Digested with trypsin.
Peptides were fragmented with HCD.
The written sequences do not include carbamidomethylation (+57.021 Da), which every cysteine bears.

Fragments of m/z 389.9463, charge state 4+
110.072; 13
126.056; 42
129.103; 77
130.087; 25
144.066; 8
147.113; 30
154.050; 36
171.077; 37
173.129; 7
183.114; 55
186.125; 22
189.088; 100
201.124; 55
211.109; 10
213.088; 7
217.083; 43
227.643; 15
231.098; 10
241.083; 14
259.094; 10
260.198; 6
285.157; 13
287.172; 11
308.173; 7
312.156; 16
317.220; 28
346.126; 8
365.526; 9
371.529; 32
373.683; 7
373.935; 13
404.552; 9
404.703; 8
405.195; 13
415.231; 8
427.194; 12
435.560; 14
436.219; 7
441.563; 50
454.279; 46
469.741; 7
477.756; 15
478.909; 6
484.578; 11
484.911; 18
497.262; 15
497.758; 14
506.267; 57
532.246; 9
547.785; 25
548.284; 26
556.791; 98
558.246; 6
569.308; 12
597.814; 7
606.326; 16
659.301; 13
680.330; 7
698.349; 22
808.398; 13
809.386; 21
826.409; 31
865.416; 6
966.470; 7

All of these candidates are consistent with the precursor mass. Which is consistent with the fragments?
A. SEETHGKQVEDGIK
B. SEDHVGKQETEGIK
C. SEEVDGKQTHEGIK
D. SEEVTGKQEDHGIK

Final answer: D, SEEVTGKQEDHGIK. The number of matched b and y ions is 7 for A, 4 for B, 9 for C and 17 for D.

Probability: 99%
Peak labels: 189.088 a2 | 556.791 y10^2 | 129.103 y1-H2O | 506.267 y9^2 | 183.114 int. VT-H2O | 201.124 int. VT | 454.279 y4 | 217.083 b2 | 371.529 y10^3 | 826.409 y7 | 147.113 y1 | 317.220 y3 | 548.284 y10-H2O^2 isotope | 130.087 y1-NH3 | 547.785 y10-H2O^2 | 186.125 int. GK | 698.349 y6 | 809.386 y7-NH3 | 606.326 y11^2 | 477.756 y8^2 | 227.643 y4^2 | 497.262 y9-H2O^2 | 241.083 int. EE-H2O | 497.758 y9-NH3^2 | 110.072 immonium H | 808.398 y7-H2O | 405.195 y7-NH3^2 | 285.157 y5^2 | 569.308 y5 | 287.172 int. TGK | 231.098 int. EE-CO | 259.094 int. EE | 404.552 y11^3 | 415.231 int. TGKQ | 404.703 y7-H2O^2 | 346.126 b3 | 597.814 y11-NH3^2 | 308.173 int. HGI | 173.129 int. VT-CO | 260.198 y2